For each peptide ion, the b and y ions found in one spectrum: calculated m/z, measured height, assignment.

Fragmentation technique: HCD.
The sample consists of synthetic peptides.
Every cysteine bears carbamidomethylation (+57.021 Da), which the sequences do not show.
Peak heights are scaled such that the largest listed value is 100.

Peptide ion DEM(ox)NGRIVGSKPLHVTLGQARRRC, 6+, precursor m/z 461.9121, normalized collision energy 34
{179.048, 100.0%} (y1+)
{240.134, 8.0%} (y5+++)
{245.077, 33.0%} (b2+)
{301.828, 1.0%} (y7+++)
{335.150, 4.0%} (y2+)
{339.523, 4.0%} (y8+++)
{359.698, 1.0%} (y5++)
{360.142, 4.0%} (b6++)
{373.205, 14.0%} (y9+++)
{392.112, 4.0%} (b3+)
{406.228, 42.0%} (y10+++)
{451.914, 59.0%} (y11+++)
{489.609, 10.0%} (y12+++)
{508.780, 23.0%} (y8++)
{521.960, 61.0%} (y13+++)
{559.304, 74.0%} (y9++)
{564.658, 6.0%} (y14+++)
{593.669, 3.0%} (y15+++)
{608.838, 42.0%} (y10++)
{612.676, 25.0%} (y16+++)
{645.699, 6.0%} (y17+++)
{677.368, 19.0%} (y11++)
{719.278, 3.0%} (b6+)
{733.910, 5.0%} (y12++)
{782.436, 21.0%} (y13++)

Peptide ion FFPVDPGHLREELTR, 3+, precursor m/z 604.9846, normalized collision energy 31
{175.119, 2.0%} (y1+)
{295.144, 4.0%} (b2+)
{604.331, 100.0%} (y10++)
{661.844, 15.0%} (y11++)
{711.378, 6.0%} (y12++)
{759.905, 37.0%} (y13++)

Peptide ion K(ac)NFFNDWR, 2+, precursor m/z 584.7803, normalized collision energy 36
{175.119, 15.0%} (y1+)
{285.156, 24.0%} (b2+)
{361.198, 100.0%} (y2+)
{432.224, 12.0%} (b3+)
{476.225, 4.0%} (y3+)
{590.268, 15.0%} (y4+)
{737.337, 28.0%} (y5+)
{884.405, 39.0%} (y6+)
{998.448, 30.0%} (y7+)

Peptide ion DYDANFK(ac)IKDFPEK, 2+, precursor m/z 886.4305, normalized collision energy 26
{147.113, 20.0%} (y1+)
{276.155, 8.0%} (y2+)
{279.098, 25.0%} (b2+)
{373.208, 100.0%} (y3+)
{394.124, 54.0%} (b3+)
{465.162, 17.0%} (b4+)
{520.277, 96.0%} (y4+)
{579.205, 12.0%} (b5+)
{597.332, 13.0%} (y9++)
{635.304, 31.0%} (y5+)
{654.353, 30.0%} (y10++)
{689.872, 82.0%} (y11++)
{726.273, 26.0%} (b6+)
{747.385, 63.0%} (y12++)
{763.398, 60.0%} (y6+)
{828.917, 54.0%} (y13++)
{876.483, 49.0%} (y7+)
{896.378, 21.0%} (b7+)
{1009.463, 15.0%} (b8+)
{1046.588, 54.0%} (y8+)
{1137.557, 3.0%} (b9+)
{1193.656, 42.0%} (y9+)
{1252.584, 69.0%} (b10+)
{1307.699, 36.0%} (y10+)
{1378.737, 11.0%} (y11+)
{1399.653, 49.0%} (b11+)
{1493.763, 11.0%} (y12+)
{1625.748, 11.0%} (b13+)

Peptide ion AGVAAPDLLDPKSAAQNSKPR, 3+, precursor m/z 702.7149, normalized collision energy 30
{129.066, 1.0%} (b2+)
{175.119, 1.0%} (y1+)
{228.134, 18.0%} (b3+)
{272.172, 4.0%} (y2+)
{299.171, 20.0%} (b4+)
{370.208, 13.0%} (b5+)
{479.757, 1.0%} (y9++)
{592.331, 24.0%} (y11++)
{649.844, 5.0%} (y12++)
{706.386, 4.0%} (y13++)
{729.400, 2.0%} (y6+)
{762.928, 7.0%} (y14++)
{800.437, 2.0%} (y7+)
{820.442, 4.0%} (y15++)
{868.968, 100.0%} (y16++)
{871.474, 2.0%} (y8+)
{904.487, 25.0%} (y17++)
{923.483, 2.0%} (b10+)
{940.005, 31.0%} (y18++)
{958.506, 3.0%} (y9+)
{1018.050, 1.0%} (y20++)
{1183.654, 17.0%} (y11+)
{1298.681, 3.0%} (y12+)

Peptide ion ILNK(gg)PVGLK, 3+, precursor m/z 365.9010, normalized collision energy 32
{147.113, 31.0%} (y1+)
{227.175, 16.0%} (b2+)
{257.173, 6.0%} (y5++)
{260.197, 8.0%} (y2+)
{317.218, 49.0%} (y3+)
{341.218, 4.0%} (b3+)
{378.242, 6.0%} (y6++)
{416.287, 22.0%} (y4+)
{513.340, 100.0%} (y5+)
{583.356, 2.0%} (b4+)
{755.477, 10.0%} (y6+)
{869.520, 4.0%} (y7+)